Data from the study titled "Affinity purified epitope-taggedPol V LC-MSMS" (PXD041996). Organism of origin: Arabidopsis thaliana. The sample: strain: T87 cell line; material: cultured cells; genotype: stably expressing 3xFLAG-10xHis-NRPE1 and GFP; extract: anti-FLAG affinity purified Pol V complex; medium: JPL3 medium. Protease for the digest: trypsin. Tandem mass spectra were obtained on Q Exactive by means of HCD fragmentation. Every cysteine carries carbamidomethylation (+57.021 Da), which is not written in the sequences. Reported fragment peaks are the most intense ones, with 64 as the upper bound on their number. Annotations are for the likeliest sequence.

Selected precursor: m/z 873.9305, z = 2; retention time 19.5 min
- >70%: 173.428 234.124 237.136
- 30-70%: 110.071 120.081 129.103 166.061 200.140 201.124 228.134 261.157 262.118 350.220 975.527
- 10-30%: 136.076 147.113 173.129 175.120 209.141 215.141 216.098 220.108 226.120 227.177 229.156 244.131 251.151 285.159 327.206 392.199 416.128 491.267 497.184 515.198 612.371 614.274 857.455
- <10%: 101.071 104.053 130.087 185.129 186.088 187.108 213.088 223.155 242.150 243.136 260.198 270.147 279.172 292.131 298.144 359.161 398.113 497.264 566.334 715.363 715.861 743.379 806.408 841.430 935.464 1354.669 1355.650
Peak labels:
  147.113 y1
  261.157 y2
  392.199 y3
  491.267 y4
  806.408 y7
  935.464 y8
  237.136 b2
  350.220 b3
  1355.650 b12
  129.103 y1-H2O
  130.087 y1-NH3
  244.131 y2-NH3
  209.141 a2
  101.071 Q immonium
  104.053 M immonium
  110.071 H immonium
  136.076 Y immonium
Best match: VHLGYNQEDSIVMNK
How sure: firm, 99%
Chemical formula: C75H119N21O25S
Calculated mass: 1745.8407 Da
Error: +3.3 ppm
Matched intensity: 32%
Neutral mass: 1745.846 Da
Specificity: one end was not made by the enzyme